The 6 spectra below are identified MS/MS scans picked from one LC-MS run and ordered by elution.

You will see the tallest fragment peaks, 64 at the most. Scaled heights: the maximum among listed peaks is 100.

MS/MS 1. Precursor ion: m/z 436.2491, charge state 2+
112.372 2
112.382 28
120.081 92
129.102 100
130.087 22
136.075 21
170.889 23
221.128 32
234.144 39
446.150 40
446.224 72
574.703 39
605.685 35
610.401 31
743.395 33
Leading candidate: KPSLPDSK
Posterior probability: 90%
Competing matches: none
Residues the ladder does not order: P2-L4, P5-D6, S7-K8
Fragment assignments:
129.10 → y1-H2O
130.09 → y1-NH3
234.14 → y2
446.22 → y4
743.40 → y7

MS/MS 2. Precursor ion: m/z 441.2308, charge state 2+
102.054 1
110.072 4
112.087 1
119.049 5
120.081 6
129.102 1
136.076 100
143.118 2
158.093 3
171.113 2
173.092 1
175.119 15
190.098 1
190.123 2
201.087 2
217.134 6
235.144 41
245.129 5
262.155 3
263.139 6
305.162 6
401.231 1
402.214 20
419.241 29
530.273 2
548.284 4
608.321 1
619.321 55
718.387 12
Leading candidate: YVAEPFR
Posterior probability: 99%
Competing matches: none
Residues the ladder does not order: P5-F6
Fragment assignments:
102.05 → imm E
112.09 → imm R-NH3
120.08 → imm F
136.08 → imm Y
143.12 → VA-CO internal
158.09 → y1-NH3
171.11 → VA internal
173.09 → AE-CO internal
175.12 → y1
201.09 → AE internal
235.14 → a2
245.13 → b2-H2O
263.14 → b2
305.16 → y2-NH3
401.23 → y3-H2O
402.21 → y3-NH3
419.24 → y3
530.27 → y4-H2O
548.28 → y4
619.32 → y5
718.39 → y6

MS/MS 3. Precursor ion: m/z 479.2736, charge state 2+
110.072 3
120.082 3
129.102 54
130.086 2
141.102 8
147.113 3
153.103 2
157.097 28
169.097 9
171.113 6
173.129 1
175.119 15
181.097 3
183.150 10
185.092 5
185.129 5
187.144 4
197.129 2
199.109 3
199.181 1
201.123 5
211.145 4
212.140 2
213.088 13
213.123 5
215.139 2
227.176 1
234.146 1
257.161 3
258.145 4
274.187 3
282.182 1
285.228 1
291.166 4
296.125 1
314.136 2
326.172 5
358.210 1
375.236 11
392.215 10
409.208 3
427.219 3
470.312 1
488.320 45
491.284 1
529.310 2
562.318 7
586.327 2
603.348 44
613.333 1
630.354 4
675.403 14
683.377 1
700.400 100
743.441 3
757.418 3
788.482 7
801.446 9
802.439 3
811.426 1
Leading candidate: GVTPDLTVR
Posterior probability: 99%
Competing matches: none
Residues the ladder does not order: G1-V2
Fragment assignments:
129.10 → a2
157.10 → b2
171.11 → TP-CO internal
173.13 → VT-CO internal
175.12 → y1
181.10 → TP-H2O internal
185.09 → PD-CO internal
187.14 → LT-CO internal
197.13 → LT-H2O internal
199.11 → TP internal
201.12 → VT internal
213.09 → PD internal
215.14 → LT internal
257.16 → y2-NH3
258.15 → b3
274.19 → y2
296.13 → TPD-H2O internal
314.14 → TPD internal
326.17 → PDL internal
358.21 → y3-NH3
375.24 → y3
427.22 → TPDL internal
470.31 → y4-H2O
488.32 → y4
603.35 → y5
683.38 → y6-NH3
700.40 → y6
801.45 → y7
Apparently also in the isolation window: APIIAVTGSK (2+), giving y1 147.11, b2 169.10, y2 234.15, b3 282.18, y3 291.17, y4 392.22, y5 491.28, y6 562.32, y7 675.40

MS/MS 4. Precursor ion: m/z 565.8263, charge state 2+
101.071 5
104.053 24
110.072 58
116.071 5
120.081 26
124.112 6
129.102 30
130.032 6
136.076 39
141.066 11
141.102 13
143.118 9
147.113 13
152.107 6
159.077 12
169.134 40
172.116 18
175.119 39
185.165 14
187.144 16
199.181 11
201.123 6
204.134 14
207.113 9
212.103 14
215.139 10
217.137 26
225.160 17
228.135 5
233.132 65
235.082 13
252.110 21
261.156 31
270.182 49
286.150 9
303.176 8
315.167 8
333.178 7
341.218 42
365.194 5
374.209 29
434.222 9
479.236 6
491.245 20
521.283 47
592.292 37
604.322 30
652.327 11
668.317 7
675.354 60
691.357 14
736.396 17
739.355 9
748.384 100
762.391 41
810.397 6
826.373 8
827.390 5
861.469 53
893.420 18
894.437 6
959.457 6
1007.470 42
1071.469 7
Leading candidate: LGVIGVTGTEGK
Posterior probability: 99%
Competing matches: none
Residues the ladder does not order: L1-V3
Fragment assignments:
129.10 → y1-H2O
143.12 → a2
147.11 → y1
204.13 → y2
270.18 → b3
315.17 → y3-H2O
333.18 → y3
434.22 → y4
491.25 → y5
592.29 → y6
691.36 → y7
748.38 → y8
861.47 → y9
Apparently also in the isolation window: M(+15.99)IINHNMSAM(+15.99)FAQR (3+), giving y1 175.12, y2 303.18, b3 374.21, y4 521.28, y5 668.32, b6 739.36, y9 1071.47

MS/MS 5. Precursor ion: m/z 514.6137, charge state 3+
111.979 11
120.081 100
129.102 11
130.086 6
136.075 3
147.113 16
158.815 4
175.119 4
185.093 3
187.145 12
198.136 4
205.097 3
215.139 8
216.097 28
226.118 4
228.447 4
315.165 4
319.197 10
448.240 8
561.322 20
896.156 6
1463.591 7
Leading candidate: TNVFGTFTLLETAK
Posterior probability: 90%
Competing matches: none
Residues the ladder does not order: T1-N2, F4-L9, T12-A13
Fragment assignments:
120.08 → imm F
129.10 → y1-H2O
130.09 → y1-NH3
147.11 → y1
187.15 → TL-CO internal
205.10 → FG internal
215.14 → TL internal
216.10 → b2
315.17 → b3
319.20 → y3
448.24 → y4
561.32 → y5

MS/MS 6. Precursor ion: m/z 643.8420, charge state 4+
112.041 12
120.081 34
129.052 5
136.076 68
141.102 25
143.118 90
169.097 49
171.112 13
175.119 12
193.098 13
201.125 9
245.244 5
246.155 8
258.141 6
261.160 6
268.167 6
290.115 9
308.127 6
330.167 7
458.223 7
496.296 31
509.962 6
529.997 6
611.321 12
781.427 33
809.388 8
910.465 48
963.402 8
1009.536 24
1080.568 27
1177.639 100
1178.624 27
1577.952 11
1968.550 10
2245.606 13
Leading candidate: GITDIAFTVGYSGLPAVEGLDLHAR
Posterior probability: 90%
Competing matches: none
Residues the ladder does not order: G1-I2, T3-L14, G19-L20, L22-H23
Fragment assignments:
120.08 → imm F
136.08 → imm Y
141.10 → PA-CO internal
143.12 → a2
169.10 → PA internal
171.11 → b2
175.12 → y1
246.16 → y2
258.14 → TVG internal
330.17 → ITD internal
496.30 → y4
611.32 → y5
781.43 → y7
910.47 → y8
1009.54 → y9
1080.57 → y10
1177.64 → y11

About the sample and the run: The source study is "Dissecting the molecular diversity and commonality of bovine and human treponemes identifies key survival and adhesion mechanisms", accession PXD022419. Experimental condition: organism: Treponema pedis; material: cell pellet. Digestion: trypsin. The instrument was Q Exactive.